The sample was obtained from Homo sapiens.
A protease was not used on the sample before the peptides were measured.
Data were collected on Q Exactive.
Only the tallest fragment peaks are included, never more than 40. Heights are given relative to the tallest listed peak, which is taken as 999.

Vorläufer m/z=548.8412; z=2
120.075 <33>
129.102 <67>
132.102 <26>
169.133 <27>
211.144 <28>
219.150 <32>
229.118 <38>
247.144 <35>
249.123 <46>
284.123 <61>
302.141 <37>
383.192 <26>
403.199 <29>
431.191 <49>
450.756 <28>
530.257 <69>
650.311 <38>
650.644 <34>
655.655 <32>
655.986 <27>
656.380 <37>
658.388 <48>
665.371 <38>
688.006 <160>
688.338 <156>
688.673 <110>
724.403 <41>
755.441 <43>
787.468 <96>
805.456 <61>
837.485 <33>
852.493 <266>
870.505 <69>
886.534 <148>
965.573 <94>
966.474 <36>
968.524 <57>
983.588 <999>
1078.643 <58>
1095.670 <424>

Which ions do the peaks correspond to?
983.59: y8 | 886.53: y7 | 787.47: y6 | 965.57: b8 | 724.40: internal-PVLREE | 837.49: b7 | 211.14: b2 | 132.10: y1

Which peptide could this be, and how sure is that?
IPVLREEKL - 0.95

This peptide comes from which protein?
tRNA:m(4)X modification enzyme TRM13 homolog (TRMT13, Q9NUP7), residues 250 to 258.

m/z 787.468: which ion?
The ion at m/z 787.468 is y6, corresponding to the last 6 residues (LREEKL), charge 1+.

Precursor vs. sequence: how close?
The mass error is +2.4 ppm, as the calculated m/z is 548.8399.

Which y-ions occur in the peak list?
y1, y6, y7 and y8.